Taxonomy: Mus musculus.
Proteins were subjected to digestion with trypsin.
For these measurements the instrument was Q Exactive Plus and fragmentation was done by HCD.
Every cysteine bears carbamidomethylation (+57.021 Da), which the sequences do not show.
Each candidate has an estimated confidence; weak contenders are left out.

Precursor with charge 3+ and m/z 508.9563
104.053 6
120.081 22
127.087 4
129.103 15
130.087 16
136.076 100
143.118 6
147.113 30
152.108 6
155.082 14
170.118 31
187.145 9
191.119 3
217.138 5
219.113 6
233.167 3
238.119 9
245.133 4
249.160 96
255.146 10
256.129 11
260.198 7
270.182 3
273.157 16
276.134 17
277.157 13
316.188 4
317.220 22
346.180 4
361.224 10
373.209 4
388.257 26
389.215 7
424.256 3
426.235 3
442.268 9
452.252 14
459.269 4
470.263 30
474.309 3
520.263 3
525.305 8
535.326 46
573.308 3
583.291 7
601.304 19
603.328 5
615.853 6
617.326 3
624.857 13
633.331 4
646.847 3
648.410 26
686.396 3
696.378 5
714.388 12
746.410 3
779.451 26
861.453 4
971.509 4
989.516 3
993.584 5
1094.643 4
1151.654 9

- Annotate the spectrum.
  {"104.053": "immonium M", "120.081": "immonium F", "127.087": "int(PG-CO)", "129.103": "y1-H2O", "130.087": "y1-NH3", "136.076": "immonium Y", "147.113": "y1", "155.082": "int(PG)", "191.119": "int(FA-CO)", "217.138": "int(MI-CO)", "219.113": "int(FA)", "238.119": "int(PGT-H2O)", "245.133": "int(MI)", "249.160": "a2", "256.129": "int(PGT)", "260.198": "y2", "276.134": "int(FAG)", "277.157": "b2", "316.188": "int(TK[hydroxyisobutyryl])", "317.220": "y3", "346.180": "int(K[hydroxyisobutyryl]M)", "373.209": "int(GTK[hydroxyisobutyryl])", "388.257": "y4", "459.269": "int(K[hydroxyisobutyryl]MI)", "470.263": "int(PGTK[hydroxyisobutyryl])", "535.326": "y5", "601.304": "int(PGTK[hydroxyisobutyryl]M)", "615.853": "y11-H2O 2+", "624.857": "y11 2+", "633.331": "b11 2+", "648.410": "y6", "714.388": "int(PGTK[hydroxyisobutyryl]MI)", "746.410": "b6", "779.451": "y7", "993.584": "y8", "1151.654": "y10"}

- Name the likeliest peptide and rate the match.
  YIPGTK[hydroxyisobutyryl]MIFAGIK
Match probability: 90%
Other candidates: none

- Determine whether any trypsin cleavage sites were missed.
  None.

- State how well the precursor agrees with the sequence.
  theoretical_mz=508.9547; error=+3.2 ppm.